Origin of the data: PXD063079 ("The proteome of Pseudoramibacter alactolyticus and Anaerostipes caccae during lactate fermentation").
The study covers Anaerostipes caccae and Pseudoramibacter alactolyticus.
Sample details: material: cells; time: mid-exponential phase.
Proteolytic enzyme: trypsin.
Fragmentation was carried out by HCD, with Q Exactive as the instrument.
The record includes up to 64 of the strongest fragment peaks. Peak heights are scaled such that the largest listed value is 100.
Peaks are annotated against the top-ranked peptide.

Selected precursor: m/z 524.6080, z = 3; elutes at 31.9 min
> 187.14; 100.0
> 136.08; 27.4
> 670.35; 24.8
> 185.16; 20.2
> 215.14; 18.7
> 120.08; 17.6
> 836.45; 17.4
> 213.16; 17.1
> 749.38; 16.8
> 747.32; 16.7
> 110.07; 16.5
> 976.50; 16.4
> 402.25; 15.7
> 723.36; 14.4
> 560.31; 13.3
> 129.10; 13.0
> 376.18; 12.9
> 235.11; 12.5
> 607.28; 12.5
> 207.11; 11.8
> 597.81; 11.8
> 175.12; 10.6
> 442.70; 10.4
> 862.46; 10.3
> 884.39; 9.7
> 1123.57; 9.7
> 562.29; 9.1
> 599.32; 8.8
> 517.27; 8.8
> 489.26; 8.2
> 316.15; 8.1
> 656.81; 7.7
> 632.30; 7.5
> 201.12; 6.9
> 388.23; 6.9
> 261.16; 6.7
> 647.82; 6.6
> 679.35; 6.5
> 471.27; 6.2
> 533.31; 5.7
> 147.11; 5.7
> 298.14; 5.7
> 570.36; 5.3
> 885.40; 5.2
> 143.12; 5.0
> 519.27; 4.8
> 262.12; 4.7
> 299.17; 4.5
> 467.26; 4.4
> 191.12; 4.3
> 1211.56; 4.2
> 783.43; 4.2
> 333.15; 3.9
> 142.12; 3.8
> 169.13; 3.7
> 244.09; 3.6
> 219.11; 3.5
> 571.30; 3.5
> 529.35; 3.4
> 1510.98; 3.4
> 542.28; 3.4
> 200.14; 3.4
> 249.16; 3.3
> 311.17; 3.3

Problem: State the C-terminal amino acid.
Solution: Lysine, symbol K.

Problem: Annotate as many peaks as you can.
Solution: 147.11 -> y1 +K; 533.31 -> y4 +RTE; 749.38 -> y6 +TD; 862.46 -> y7 +I; 976.50 -> y8 +N; 1123.57 -> y9 +F; 562.29 -> y9^2; 597.81 -> y10^2 +A; 679.35 -> y11^2 +Y; 215.14 -> b2 +TL; 129.10 -> y1-18; 316.15 -> y5-17^2; 187.14 -> a2; 333.15 -> int(AFN); 120.08 -> Imm-F; 136.08 -> Imm-Y

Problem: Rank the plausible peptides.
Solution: TLYAFNITDRTEK [confident]

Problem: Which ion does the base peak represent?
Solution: The signal at m/z 187.14 is annotated a2: the first 2 residues (TL), charge 1+, minus CO.

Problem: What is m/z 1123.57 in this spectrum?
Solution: The peak at m/z 1123.57 comes from y9, that is, the last 9 residues (FNITDRTEK), charge 1+.